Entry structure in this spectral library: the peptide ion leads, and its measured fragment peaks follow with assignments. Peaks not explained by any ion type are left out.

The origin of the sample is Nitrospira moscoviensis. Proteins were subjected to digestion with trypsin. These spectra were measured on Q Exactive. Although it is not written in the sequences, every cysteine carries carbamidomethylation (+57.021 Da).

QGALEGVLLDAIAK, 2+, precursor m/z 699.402
101.071/25[a1+] 129.102/47[y1-H2O+]
147.111/33[y1+] 158.092/68[a2+]
186.087/79[b2+] 218.149/35[y2+]
257.123/100[b3+] 402.266/35[y4+]
413.235/34[internal-LLDA] 743.462/31[y7+]
899.547/47[y9+]
How sure: 0.99

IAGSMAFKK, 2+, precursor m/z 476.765
84.081/6[K-NH3 immonium] 86.097/100[L/I immonium]
129.102/23[y1-H2O+] 130.086/3[y1-NH3+]
147.112/5[y1+] 157.133/33[a2+]
185.128/16[b2+] 275.207/5[y2+]
347.136/5[internal-AGSM] 422.277/4[y3+]
493.310/3[y4+] 768.403/12[y7+]
839.433/9[y8+]
How sure: 0.99

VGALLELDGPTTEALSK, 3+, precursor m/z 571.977
127.085/15[internal-GP-CO] 129.102/38[a2+]
130.085/17[y1-NH3+] 147.112/28[y1+]
155.080/14[internal-GP] 157.096/79[b2+]
157.132/22[internal-AL-CO] 185.127/16[internal-AL]
199.179/34[internal-LL-CO] 215.138/49[internal-LE-CO]
227.174/25[internal-LL] 228.133/100[b3+]
229.117/20[internal-LD] 234.143/66[y2+]
242.148/57[internal-GAL] 243.132/44[internal-LE]
302.133/17[internal-TEA] 313.221/35[a4+]
341.217/24[b4+] 347.228/22[y3+]
355.232/30[internal-GALL] 356.218/16[internal-LLE]
418.265/40[y4+] 423.728/32[y8++]
452.248/16[y9++] 547.303/32[y5+]
583.341/18[b6+] 648.352/54[y6+]
749.401/39[y7+] 846.455/25[y8+]
885.465/14[y9-H2O+] 903.466/24[y9+]
How sure: 0.99

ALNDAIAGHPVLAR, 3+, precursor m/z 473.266
110.071/25[H immonium] 157.133/100[a2+]
158.091/4[y1-NH3+] 167.092/6[internal-GH-CO]
175.118/17[y1+] 185.127/28[b2+]
187.070/4[internal-DA] 195.086/7[internal-GH]
197.127/6[internal-PV] 228.132/4[internal-LN]
229.131/5[y2-NH3+] 230.075/36[internal-ND]
246.155/4[y2+] 266.123/13[internal-AGH]
301.112/38[internal-NDA] 346.712/7[y6++]
359.238/5[y3+] 410.742/13[y8++]
467.281/7[y9++] 502.798/6[y10++]
555.358/72[y5+] 749.439/27[y7+]
820.474/43[y8+]
How sure: 0.99